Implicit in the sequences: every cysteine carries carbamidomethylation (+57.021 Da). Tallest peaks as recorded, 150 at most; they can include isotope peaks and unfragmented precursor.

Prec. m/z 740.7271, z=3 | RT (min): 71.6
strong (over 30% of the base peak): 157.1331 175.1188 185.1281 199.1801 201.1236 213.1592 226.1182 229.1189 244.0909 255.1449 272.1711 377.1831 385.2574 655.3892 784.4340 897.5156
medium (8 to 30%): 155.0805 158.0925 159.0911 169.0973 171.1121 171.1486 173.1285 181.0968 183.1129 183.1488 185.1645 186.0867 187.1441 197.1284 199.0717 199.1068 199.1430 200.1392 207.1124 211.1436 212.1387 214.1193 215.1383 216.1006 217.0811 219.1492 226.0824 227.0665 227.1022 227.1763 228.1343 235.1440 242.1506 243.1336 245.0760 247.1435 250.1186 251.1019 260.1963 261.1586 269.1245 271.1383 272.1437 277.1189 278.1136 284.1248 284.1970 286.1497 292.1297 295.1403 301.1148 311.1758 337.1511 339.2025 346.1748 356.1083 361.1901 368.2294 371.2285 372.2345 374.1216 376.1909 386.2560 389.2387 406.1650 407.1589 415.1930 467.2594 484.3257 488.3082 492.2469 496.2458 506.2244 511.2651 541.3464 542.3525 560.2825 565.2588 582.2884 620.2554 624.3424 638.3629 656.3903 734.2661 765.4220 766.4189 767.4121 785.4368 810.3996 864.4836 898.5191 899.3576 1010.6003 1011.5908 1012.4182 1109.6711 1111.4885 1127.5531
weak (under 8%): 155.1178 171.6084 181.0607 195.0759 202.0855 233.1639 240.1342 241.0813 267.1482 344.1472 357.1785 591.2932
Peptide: LSYQDEEFVVLLENGVIPR
Certainty: 90%
Modifications: none | Share of listed intensity explained: 38% | Neutral mass: 2219.159 Da | Residues whose order the peaks leave open: L1-S2, Y3-Q4, D5-F8
What each peak is: y1-NH3 = 158.0925 | a2 = 173.1285 | y1 = 175.1188 | b2-H2O = 183.1129 | b2 = 201.1236 | y2-NH3 = 255.1449 | NGV internal = 271.1383 | y2 = 272.1711 | ENG internal = 301.1148 | b3-H2O = 346.1748 | DEE-H2O internal = 356.1083 | LEN internal = 357.1785 | y3-NH3 = 368.2294 | DEE internal = 374.1216 | y3 = 385.2574 | YQD internal = 407.1589 | y4 = 484.3257 | b4 = 492.2469 | y5 = 541.3464 | y5 M+1 = 542.3525 | y6-NH3 = 638.3629 | y6 = 655.3892 | y6 M+1 = 656.3903 | y7-NH3 = 767.4121 | y7 = 784.4340 | y7 M+1 = 785.4368 | y8 = 897.5156 | y8 M+1 = 898.5191 | y9 = 1010.6003 | b8 = 1012.4182 | y10 = 1109.6711 | b9 = 1111.4885

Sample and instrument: Protein cleavage by trypsin. The method of fragmentation was HCD.